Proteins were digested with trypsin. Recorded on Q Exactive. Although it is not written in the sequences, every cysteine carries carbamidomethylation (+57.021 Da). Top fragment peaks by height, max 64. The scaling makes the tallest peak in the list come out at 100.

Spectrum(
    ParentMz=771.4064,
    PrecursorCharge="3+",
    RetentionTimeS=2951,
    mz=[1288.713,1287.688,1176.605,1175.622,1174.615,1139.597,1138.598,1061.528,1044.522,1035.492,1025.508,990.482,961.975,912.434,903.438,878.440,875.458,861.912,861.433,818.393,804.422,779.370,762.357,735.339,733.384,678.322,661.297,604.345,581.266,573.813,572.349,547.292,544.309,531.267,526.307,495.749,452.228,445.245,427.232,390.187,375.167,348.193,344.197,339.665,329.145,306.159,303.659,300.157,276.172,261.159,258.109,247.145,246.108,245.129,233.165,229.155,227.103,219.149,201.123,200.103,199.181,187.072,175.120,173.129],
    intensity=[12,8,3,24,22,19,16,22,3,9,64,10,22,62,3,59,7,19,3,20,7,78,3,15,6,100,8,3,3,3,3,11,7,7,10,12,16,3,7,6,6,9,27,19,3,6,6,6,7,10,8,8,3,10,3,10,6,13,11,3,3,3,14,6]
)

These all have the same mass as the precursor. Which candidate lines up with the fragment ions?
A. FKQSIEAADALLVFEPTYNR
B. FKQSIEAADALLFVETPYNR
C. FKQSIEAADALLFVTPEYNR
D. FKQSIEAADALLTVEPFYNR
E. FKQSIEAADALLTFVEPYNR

FKQSIEAADALLFVTPEYNR, labeled C.

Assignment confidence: very high, 99%
Peak identities: 175.120: y1; 452.228: y3; 581.266: y4; 678.322: y5; 339.665: y5^2; 779.370: y6; 390.187: y6^2; 878.440: y7; 1025.508: y8; 1138.598: y9; 276.172: b2; 604.345: b5; 733.384: b6; 804.422: b7; 875.458: b8; 990.482: b9; 495.749: b9^2; 1061.528: b10; 531.267: b10^2; 1174.615: b11; 1287.688: b12; 661.297: y5-NH3; 173.129: int(SI-CO); 187.072: int(AD); 201.123: int(SI); 219.149: int(FV-CO); 227.103: int(PE); 233.165: int(LF-CO); 247.145: int(FV); 258.109: int(AAD); 261.159: int(LF); 300.157: int(DAL); 329.145: int(AADA); 344.197: int(KQS); 348.193: int(FVT); 445.245: int(FVTP); 1139.597: y9 iso1; 1175.622: b11 iso1